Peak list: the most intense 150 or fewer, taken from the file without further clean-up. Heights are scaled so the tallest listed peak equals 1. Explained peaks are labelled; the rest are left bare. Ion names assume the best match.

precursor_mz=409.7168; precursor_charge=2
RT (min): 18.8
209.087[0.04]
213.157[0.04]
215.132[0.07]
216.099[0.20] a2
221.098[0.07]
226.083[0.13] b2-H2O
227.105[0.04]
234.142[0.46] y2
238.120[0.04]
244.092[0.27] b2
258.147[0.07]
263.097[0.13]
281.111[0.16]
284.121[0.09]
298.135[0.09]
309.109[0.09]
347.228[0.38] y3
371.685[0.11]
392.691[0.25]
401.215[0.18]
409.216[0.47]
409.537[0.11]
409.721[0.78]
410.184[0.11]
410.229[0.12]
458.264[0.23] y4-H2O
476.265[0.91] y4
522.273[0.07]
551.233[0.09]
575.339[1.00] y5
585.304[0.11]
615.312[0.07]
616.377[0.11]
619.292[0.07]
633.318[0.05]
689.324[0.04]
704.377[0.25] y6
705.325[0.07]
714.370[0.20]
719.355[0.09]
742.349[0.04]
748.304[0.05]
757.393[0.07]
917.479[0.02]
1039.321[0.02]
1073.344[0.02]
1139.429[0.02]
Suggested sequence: NEVEISK (0.99)
Modifications: none
Theoretical neutral mass: 817.4181 Da
Mass error: +1.1 ppm
Bonds covered: 5 of 6
Observed mass: 817.419 Da
Residues the ladder does not order: S6-K7

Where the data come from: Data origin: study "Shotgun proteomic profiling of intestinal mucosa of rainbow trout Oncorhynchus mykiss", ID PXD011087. Taxonomy: Oncorhynchus mykiss. Recorded for this sample: material: posterior intestinal mucosa; treatment: Yersinia ruckeri biotype 2 (A7959-11) bath exposure; time: 3 days post exposure; extract: FASP tryptic digest. The proteins had been digested by trypsin. Which instrument? TripleTOF 5600.